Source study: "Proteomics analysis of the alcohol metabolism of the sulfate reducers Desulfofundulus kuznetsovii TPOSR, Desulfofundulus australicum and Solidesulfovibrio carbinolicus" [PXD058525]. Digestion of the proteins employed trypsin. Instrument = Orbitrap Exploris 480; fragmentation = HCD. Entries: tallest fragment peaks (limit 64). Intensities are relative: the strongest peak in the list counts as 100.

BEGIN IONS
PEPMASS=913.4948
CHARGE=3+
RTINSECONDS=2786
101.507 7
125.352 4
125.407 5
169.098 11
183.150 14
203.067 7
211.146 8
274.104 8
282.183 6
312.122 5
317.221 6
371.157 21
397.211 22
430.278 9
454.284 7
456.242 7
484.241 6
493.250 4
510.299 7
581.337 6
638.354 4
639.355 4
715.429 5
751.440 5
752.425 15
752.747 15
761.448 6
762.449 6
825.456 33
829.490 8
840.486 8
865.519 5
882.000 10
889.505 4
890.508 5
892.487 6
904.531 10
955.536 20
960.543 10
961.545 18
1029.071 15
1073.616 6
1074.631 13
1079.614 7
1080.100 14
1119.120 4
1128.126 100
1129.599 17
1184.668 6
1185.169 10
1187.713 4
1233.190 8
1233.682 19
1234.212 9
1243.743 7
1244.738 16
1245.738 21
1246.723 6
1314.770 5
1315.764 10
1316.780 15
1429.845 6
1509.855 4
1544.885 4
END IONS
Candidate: SDAPLPTFFLPAERLEQPAIDAIAR
Estimated confidence: good, 90%
Lower-ranked matches: none
Formula: C125H196N32O37
Monoisotopic mass: 2737.4439 Da
Precursor mass error: +6.8 ppm
Intensity explained: 45%
Cleavages seen: 9 of 24
Observed mass: 2737.463 Da
Order not fixed by the main ion series: S1-D2, P6-T7, P11-D21, A22-R25
Fragment ions:
- 203.067: b(2)
- 274.104: b(3)
- 282.183: internal APL
- 371.157: b(4)
- 397.211: internal DAPL
- 430.278: y(4)
- 484.241: b(5)
- 493.250: internal PTFF
- 825.456: y(15)++
- 882.000: y(16)++
- 955.536: y(17)++
- 1029.071: y(18)++
- 1119.120: y(20)-H2O++
- 1128.126: y(20)++
- 1184.668: y(21)++
- 1185.169: y(21)++ isotope
- 1233.190: y(22)++
- 1233.682: y(22)++ isotope